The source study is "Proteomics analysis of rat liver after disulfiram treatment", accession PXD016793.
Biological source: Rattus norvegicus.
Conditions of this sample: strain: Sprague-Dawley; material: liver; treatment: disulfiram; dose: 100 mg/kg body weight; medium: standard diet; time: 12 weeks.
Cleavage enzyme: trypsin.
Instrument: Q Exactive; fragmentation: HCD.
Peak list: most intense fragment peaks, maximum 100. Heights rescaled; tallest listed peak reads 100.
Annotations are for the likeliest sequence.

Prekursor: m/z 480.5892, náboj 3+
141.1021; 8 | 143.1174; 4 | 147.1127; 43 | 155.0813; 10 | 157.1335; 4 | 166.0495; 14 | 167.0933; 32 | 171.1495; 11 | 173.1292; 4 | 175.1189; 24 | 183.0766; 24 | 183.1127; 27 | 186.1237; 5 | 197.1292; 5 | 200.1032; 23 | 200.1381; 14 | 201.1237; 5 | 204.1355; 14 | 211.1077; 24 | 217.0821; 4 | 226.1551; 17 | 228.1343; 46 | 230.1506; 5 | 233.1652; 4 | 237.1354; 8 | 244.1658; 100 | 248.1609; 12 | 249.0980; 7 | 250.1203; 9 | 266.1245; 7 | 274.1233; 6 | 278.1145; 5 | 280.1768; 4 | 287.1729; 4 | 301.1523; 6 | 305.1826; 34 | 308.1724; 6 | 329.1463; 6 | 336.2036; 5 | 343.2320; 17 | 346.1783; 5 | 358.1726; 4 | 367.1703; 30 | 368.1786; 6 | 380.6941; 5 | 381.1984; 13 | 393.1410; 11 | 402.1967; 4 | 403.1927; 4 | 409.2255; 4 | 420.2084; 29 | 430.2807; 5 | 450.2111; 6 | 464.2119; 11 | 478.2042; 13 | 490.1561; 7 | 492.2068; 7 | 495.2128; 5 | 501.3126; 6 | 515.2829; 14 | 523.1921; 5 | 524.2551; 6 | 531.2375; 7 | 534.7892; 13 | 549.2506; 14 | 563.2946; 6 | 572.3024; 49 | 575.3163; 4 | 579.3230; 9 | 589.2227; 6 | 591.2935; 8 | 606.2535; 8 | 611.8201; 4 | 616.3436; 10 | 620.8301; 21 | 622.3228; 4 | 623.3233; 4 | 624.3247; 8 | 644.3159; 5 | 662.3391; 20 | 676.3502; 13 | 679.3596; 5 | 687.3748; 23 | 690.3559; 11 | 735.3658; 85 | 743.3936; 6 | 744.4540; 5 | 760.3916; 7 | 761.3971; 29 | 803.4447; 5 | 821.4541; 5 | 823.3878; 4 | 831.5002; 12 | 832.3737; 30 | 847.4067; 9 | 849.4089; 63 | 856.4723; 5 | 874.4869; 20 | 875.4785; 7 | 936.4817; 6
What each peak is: y1 +K (147.11), y2 +T (248.16), y3 +G (305.18), y4 +D (420.21), y5 +E (549.25), y6 +L (662.34), y7 +V (761.40), y8 +I (874.49), y9 2+ +H(cam) (534.79), y11 2+ +TA (620.83), b2 +AQ (200.10), b3 +T (301.15), b6 +AH(cam)I (679.36), y2-H2O (230.15), y3-H2O (287.17), y4-H2O (402.20), y5-H2O (531.24), y5-H2O 2+ (266.12), y7-H2O (743.39), y8-H2O (856.47), y11-H2O 2+ (611.82), y12-NH3 2+ (676.35), b2-NH3 (183.08), internal-TAH(cam) (367.17)
Candidate peptides:
* AQTAH(cam)IVLEDGTK [favoured, 75%]
Measured neutral mass: 1438.746 Da